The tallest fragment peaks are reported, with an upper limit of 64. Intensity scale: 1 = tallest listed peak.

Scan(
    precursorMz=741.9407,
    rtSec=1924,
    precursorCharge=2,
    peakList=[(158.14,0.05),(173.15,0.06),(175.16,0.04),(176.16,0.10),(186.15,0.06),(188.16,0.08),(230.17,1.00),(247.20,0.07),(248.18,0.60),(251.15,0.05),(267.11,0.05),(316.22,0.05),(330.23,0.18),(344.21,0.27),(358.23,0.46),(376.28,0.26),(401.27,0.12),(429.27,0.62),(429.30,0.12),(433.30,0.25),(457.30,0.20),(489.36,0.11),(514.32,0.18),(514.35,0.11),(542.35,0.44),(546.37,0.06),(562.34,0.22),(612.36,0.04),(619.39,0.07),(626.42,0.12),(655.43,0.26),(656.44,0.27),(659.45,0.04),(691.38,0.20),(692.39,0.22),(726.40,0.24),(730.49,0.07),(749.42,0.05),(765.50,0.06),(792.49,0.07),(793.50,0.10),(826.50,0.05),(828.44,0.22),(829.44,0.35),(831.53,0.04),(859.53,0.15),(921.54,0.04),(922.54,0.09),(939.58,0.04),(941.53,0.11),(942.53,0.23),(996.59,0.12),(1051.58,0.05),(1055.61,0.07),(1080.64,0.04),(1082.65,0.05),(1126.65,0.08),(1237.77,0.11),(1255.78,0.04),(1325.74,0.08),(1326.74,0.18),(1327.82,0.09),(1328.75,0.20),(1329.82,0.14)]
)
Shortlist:
1) [TMT6plex]-QAILHEEGK[TMT6plex], confident
PTMs: a TMT 6/10/11-plex tag on the N-terminus and a TMT 6/10/11-plex tag on K9
Molecular formula: C60[13C]8H113N15[15N]2O19
Monoisotopic mass: 1481.8608 Da
Bonds covered: 8 of 8
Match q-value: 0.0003
From protein: Ryanodine receptor (RyR, Q24498)
Location: 376-384
Species: Drosophila melanogaster
Stretches of unproven order: none
Identified fragments: whole tag = 230.17, a1 = 330.23, b1 = 358.23, y1 = 376.28, a2 = 401.27, b2 = 429.27, y2 = 433.30, a3 = 514.35, b3 = 542.35, y3 = 562.34, b4 = 655.43, y4 = 691.38, b5 = 792.49, y5 = 828.44, b6 = 921.54, y6 = 941.53

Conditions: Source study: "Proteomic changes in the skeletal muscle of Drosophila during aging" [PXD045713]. This one is from Drosophila melanogaster. Sample conditions: run type: fraction series; strain: w1118; material: thorax (skeletal muscle), male; mixed conditions: age 1 week and 8 weeks; fraction: 13. Protease used: trypsin. Instrument: Orbitrap Fusion; fragmentation: HCD.